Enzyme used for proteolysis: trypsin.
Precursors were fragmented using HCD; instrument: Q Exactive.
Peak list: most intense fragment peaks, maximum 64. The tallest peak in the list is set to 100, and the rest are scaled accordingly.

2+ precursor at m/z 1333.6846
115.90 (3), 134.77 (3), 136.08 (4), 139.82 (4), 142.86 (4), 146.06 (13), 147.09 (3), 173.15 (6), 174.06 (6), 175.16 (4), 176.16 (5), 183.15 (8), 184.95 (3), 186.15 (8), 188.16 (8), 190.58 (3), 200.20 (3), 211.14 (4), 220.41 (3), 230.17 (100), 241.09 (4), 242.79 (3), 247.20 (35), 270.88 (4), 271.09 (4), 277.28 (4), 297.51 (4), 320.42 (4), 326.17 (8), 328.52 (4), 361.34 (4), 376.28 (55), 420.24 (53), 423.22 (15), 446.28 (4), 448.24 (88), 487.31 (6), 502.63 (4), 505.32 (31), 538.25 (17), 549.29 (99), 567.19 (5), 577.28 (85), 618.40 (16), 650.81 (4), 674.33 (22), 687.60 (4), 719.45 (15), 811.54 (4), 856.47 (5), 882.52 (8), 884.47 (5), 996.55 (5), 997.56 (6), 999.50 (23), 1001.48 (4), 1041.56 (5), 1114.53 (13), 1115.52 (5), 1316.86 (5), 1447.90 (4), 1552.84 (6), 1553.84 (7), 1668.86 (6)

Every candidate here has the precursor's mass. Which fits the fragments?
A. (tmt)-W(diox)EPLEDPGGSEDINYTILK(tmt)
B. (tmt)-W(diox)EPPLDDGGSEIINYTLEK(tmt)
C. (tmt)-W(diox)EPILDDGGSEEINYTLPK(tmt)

B
Matched ions (b and y): 4 for A, 13 for B and 4 for C.

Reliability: 0.90
Peak labels: 136.08 -> immonium Y; 183.15 -> PL-CO internal; 211.14 -> PL internal; 230.17 -> whole tag; 326.17 -> PLD internal; 376.28 -> y1; 420.24 -> a1; 423.22 -> PPLD internal; 448.24 -> b1; 487.31 -> y2-H2O; 505.32 -> y2; 538.25 -> PPLDD internal; 549.29 -> a2; 577.28 -> b2; 618.40 -> y3; 674.33 -> b3; 719.45 -> y4; 856.47 -> a5; 882.52 -> y5; 884.47 -> b5; 996.55 -> y6; 997.56 -> y6 isotope; 999.50 -> b6; 1114.53 -> b7; 1552.84 -> y12; 1553.84 -> y12 isotope